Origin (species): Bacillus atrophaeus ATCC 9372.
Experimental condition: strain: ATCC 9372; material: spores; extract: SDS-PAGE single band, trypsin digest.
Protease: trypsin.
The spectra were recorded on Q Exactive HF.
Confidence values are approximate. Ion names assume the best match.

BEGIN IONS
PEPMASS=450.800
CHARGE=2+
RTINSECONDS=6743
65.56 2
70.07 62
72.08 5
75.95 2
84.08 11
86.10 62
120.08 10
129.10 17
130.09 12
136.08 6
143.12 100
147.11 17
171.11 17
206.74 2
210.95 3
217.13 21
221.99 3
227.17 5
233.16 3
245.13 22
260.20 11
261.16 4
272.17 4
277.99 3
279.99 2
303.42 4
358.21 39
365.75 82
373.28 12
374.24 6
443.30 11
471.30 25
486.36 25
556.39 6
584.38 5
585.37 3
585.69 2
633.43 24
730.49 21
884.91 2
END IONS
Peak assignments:
147.11,y1 +K
260.20,y2 +L
373.28,y3 +L
486.36,y4 +L
633.43,y5 +F
730.49,y6 +P
365.75,y6²⁺
171.11,b2 +GL
129.10,y1-H2O
130.09,y1-NH3
143.12,a2
217.13,internal PF-CO
227.17,internal LL
233.16,internal FL-CO
245.13,internal PF
261.16,internal FL
358.21,internal LPF
374.24,internal FLL
471.30,internal LPFL
584.38,internal PFLLL
70.07,imm. P
84.08,imm. K-NH3
86.10,imm. L/I
120.08,imm. F
ID: GLPFLLLK
ID confidence: 99%
PTMs: none | Chemical formula: C46H77N9O9 | Monoisotopic mass: 899.5844 Da | Source protein: Sporulation protein (BATR1942_10985, A0ABM5LZ49) | Protein's organism: Bacillus atrophaeus | Measured neutral mass: 899.585 Da | Residues the ladder does not order: G1-L2